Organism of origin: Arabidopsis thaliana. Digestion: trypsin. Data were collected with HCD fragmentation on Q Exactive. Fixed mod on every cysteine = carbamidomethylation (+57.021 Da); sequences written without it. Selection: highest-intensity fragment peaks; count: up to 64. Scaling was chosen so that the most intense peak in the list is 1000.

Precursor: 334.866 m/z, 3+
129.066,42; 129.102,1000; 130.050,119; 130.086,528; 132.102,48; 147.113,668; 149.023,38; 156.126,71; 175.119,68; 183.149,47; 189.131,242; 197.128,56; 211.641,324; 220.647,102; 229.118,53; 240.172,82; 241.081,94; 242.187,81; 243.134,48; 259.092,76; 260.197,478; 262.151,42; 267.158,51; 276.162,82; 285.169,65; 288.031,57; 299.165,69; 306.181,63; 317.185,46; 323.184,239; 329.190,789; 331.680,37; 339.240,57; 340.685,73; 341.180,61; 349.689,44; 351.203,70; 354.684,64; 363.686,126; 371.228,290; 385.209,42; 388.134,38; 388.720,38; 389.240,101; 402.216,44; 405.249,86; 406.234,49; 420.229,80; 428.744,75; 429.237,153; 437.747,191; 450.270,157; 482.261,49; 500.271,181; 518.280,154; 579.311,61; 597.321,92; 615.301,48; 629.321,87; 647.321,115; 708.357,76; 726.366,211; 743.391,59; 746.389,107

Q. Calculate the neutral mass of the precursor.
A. Multiplying (m/z − 1.00728) by 3 gives a neutral mass of 1001.576 Da.

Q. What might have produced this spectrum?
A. KKVEEELK - 99%

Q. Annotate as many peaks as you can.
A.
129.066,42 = unknown; 129.102,1000 = b2++; 130.050,119 = unknown; 130.086,528 = y1-NH3; 132.102,48 = unknown; 147.113,668 = y1; 149.023,38 = unknown; 156.126,71 = unknown; 175.119,68 = unknown; 183.149,47 = unknown; 189.131,242 = unknown; 197.128,56 = unknown; 211.641,324 = unknown; 220.647,102 = unknown; 229.118,53 = internal VE; 240.172,82 = b2-NH3; 241.081,94 = internal EE-H2O; 242.187,81 = y2-H2O; 243.134,48 = internal EL; 259.092,76 = internal EE; 260.197,478 = y2; 262.151,42 = unknown; 267.158,51 = unknown; 276.162,82 = unknown; 285.169,65 = unknown; 288.031,57 = unknown; 299.165,69 = b5-NH3++; 306.181,63 = unknown; 317.185,46 = unknown; 323.184,239 = unknown; 329.190,789 = prec-NH3+++; 331.680,37 = unknown; 339.240,57 = b3-NH3; 340.685,73 = unknown; 341.180,61 = unknown; 349.689,44 = unknown; 351.203,70 = unknown; 354.684,64 = unknown; 363.686,126 = b6-NH3++; 371.228,290 = y3-H2O; 385.209,42 = unknown; 388.134,38 = internal EEE; 388.720,38 = unknown; 389.240,101 = y3; 402.216,44 = unknown; 405.249,86 = unknown; 406.234,49 = unknown; 420.229,80 = b7-NH3++; 428.744,75 = b7++; 429.237,153 = y7-NH3++; 437.747,191 = y7++; 450.270,157 = unknown; 482.261,49 = unknown; 500.271,181 = y4-H2O; 518.280,154 = y4; 579.311,61 = unknown; 597.321,92 = b5-NH3; 615.301,48 = unknown; 629.321,87 = y5-H2O; 647.321,115 = y5; 708.357,76 = unknown; 726.366,211 = b6-NH3; 743.391,59 = b6; 746.389,107 = y6

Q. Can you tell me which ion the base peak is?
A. Peak m/z 129.102 -> b2++: the first 2 residues (KK), charge 2+.

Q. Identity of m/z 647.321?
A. The peak at m/z 647.321 belongs to y5, i.e. the last 5 residues (EEELK), charge 1+.